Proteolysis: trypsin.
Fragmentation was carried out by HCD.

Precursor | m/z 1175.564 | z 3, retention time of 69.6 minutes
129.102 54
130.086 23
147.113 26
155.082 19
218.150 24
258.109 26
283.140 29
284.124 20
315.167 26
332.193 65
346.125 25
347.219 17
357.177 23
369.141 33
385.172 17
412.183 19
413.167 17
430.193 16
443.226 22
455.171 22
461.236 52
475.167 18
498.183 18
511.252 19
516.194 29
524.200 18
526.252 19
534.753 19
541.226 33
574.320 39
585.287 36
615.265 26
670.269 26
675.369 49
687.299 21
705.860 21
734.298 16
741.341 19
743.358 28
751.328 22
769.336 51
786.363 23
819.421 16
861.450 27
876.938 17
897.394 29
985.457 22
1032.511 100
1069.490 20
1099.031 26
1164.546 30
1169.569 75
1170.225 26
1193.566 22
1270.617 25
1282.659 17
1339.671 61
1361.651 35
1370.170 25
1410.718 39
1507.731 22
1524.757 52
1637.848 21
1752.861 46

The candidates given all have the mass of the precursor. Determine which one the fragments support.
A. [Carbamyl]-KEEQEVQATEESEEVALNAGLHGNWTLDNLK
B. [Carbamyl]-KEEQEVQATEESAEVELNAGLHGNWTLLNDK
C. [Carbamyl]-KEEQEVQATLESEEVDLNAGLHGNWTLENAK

[Carbamyl]-KEEQEVQATLESEEVDLNAGLHGNWTLENAK (C). Ion matches (b and y): 8 for A, 8 for B and 26 for C.

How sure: 0.99
Peak annotations: 1032.511: y9+, 1169.569: y10+, 332.193: y3+, 1339.671: y12+, 129.102: y1-H2O+, 461.236: y4+, 1524.757: y14+, 769.336: b6-NH3+, 675.369: y6+, 1752.861: y16+, 574.320: y5+, 1410.718: y13+, 585.287: y10++, 1361.651: y25-NH3++, 541.226: b4-NH3+, 516.194: int(EEQE), 283.140: b2-H2O+, 897.394: b7-NH3+, 861.450: y7+, 258.109: int(EQ), 1099.031: y20++, 315.167: y3-NH3+, 147.113: y1+, 670.269: b5-NH3+, 1270.617: y23++, 1370.170: y25++, 346.125: int(ESE), 218.150: y2+, 786.363: b6+, 357.177: int(QEV), 130.086: y1-NH3+, 443.226: y4-H2O+, 1507.731: y14-NH3+, 985.457: b8+, 705.860: y13++, 1637.848: y15+, 687.299: b5+, 284.124: b2-NH3+, 412.183: b3-H2O+, 534.753: b9-H2O++, 475.167: int(ESEE), 876.938: y16++, 385.172: b6-NH3++, 1282.659: y11+, 413.167: b3-NH3+, 819.421: y15++, 430.193: b3+